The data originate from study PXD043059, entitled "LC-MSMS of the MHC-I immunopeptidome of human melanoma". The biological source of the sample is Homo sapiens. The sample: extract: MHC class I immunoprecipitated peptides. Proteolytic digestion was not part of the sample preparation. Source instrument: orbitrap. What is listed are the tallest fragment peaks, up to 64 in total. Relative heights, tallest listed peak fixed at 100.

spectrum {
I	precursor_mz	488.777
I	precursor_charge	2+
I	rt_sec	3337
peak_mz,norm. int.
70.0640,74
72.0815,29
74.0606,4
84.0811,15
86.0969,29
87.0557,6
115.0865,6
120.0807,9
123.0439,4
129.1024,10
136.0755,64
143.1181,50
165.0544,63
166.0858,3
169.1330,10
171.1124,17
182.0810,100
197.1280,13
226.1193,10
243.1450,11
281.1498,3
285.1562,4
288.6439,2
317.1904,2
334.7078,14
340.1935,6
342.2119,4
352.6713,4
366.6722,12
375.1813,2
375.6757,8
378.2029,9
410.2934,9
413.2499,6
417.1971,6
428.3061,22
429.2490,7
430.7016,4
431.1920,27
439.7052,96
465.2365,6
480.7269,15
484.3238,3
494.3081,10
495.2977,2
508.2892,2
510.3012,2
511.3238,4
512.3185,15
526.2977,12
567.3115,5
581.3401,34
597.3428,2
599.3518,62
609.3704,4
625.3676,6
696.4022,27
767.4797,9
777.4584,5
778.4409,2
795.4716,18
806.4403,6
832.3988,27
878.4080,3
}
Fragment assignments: [(182.08, "y1 +Y"), (281.15, "y2 +V"), (378.20, "y3 +P"), (465.24, "y4 +S"), (806.44, "y7 +NKV"), (171.11, "b2 +GL"), (285.16, "b3 +N"), (413.25, "b4 +K"), (512.32, "b5 +V"), (599.35, "b6 +S"), (696.40, "b7 +P"), (795.47, "b8 +V"), (494.31, "b5-18"), (495.30, "b5-17"), (581.34, "b6-18"), (340.19, "b7-17^2+"), (777.46, "b8-18"), (778.44, "b8-17"), (143.12, "a2"), (484.32, "a5"), (767.48, "a8"), (169.13, "int PV-28"), (197.13, "int PV"), (243.15, "int NK"), (342.21, "int NKV"), (70.06, "P immonium"), (72.08, "V immonium"), (84.08, "K-17 immonium"), (86.10, "L/I immonium"), (87.06, "N immonium"), (136.08, "Y immonium")]
Potential peptides: {"GLNKVSPVY": "secure"}
Bond coverage: 7 of 8 | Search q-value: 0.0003 | Source protein: Ankyrin repeat and SOCS box protein 3 (ASB3, Q9Y575) | Residues: 277-285 | Measured neutral mass: 975.539 Da | Order taken from the database: G1-L2